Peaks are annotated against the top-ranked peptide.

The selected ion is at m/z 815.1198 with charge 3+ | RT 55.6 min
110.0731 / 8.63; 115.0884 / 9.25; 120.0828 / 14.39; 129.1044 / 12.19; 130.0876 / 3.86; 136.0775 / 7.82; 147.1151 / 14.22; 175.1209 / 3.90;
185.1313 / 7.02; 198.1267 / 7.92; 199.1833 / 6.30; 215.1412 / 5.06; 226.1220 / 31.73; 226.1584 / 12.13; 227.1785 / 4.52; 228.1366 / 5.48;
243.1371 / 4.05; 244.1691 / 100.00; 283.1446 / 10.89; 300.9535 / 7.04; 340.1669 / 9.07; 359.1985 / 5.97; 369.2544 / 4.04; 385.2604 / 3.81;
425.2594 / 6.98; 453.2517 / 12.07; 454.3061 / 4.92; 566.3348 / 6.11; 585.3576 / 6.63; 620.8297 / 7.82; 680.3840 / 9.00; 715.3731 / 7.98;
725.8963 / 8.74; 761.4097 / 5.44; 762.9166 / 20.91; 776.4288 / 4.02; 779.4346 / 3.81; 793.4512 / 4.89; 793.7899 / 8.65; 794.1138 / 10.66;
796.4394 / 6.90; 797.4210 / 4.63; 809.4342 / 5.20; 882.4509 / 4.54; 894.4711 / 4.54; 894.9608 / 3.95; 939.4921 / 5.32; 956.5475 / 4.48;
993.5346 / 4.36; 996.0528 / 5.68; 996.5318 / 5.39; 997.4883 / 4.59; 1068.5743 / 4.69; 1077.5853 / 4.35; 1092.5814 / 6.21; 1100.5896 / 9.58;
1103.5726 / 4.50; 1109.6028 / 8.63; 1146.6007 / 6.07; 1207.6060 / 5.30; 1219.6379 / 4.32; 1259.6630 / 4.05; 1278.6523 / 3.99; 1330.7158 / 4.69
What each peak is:
110.0731: immonium H
129.1044: y1-H2O
130.0876: y1-NH3
147.1151: y1
185.1313: int AL
198.1267: a2
199.1833: int IL-CO
215.1412: int IE-CO
226.1220: b2
226.1584: y2-H2O
227.1785: int IL
228.1366: int LN
243.1371: int IE
244.1691: y2
283.1446: b3
340.1669: b4
359.1985: y3
425.2594: a5
453.2517: b5
454.3061: int ILNI
566.3348: b6
585.3576: y5
620.8297: y11++
680.3840: b7
725.8963: y13++
761.4097: y14++
776.4288: b8-NH3
793.4512: b8
809.4342: parent-NH3+++
894.4711: b17++
939.4921: y17++
956.5475: y9
993.5346: b10
996.0528: y18++
1100.5896: b21++
1103.5726: y10
1109.6028: y21++
Hits:
- PQGGILNIEAPIHM(+15.99)SNVALLDPK [near certain]
Modified residues: oxidation on M14; Molecular formula: C108H179N29O33S; Monoisotopic mass: 2442.2941 Da; Precursor error: +17.8 ppm; Bonds covered: 17 of 22; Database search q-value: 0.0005; Taxon: Brochothrix thermosphacta

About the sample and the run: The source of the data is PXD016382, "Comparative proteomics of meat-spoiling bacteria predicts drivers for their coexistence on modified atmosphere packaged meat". Recorded for this sample: material: bacterial cells; medium: meat simulation medium; time: exponential growth phase. Protease used: trypsin. These are HCD spectra acquired on Q Exactive HF-X.